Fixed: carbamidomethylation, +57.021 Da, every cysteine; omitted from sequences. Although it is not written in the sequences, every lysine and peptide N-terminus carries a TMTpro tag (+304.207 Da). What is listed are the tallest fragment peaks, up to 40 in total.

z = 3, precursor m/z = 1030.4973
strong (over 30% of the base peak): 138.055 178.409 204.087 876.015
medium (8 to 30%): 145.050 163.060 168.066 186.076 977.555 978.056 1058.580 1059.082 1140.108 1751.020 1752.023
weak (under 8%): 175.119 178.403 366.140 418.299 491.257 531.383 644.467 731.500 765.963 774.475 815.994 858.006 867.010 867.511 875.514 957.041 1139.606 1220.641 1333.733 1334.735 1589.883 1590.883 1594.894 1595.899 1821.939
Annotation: y1 +R (175.119), y4 +TNT (491.257), b1 +L (418.299), b2 +L (531.383), b3 +L (644.467), b4 +S (731.500), ox HexNAc fragment (138.055), ox HexNAc-2H2O (168.066), ox HexNAc-H2O (186.076), ox HexNAc (204.087), ox HexHexNAc (366.140), Y0²⁺ (774.475), Y1²⁺ (876.015), Y2²⁺ (977.555), Y3²⁺ (1058.580), Y4²⁺ (1139.606), Y5²⁺ (1220.641), Y1 (1751.020), Y2²⁺ iso1 (978.056), Y3²⁺ iso1 (1059.082), Y4²⁺ iso1 (1140.108), Y1 iso1 (1752.023)
Likeliest peptide: LLLSIN[Glycan:HexNAc2Hex7]VTNTR as its M+1 isotope
How sure: very likely
PTMs: an N-glycan of composition HexNAc2Hex7 on N6 | Intensity explained: 72% | Cleavages seen: 6 of 10 | Protein's organism: Homo sapiens

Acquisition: The sample under study is from Homo sapiens. Experimental condition: strain: HCT116; material: cell lysate; extract: soluble fraction after 48-58 °C heat gradient; multiplexed treatments: water control, O-acetyl-ADP-ribose, ADP-ribose, nicotinamide, NAD, AMP (1 mM each). Digestion was done with trypsin. Data were collected with HCD fragmentation on Orbitrap Fusion Lumos.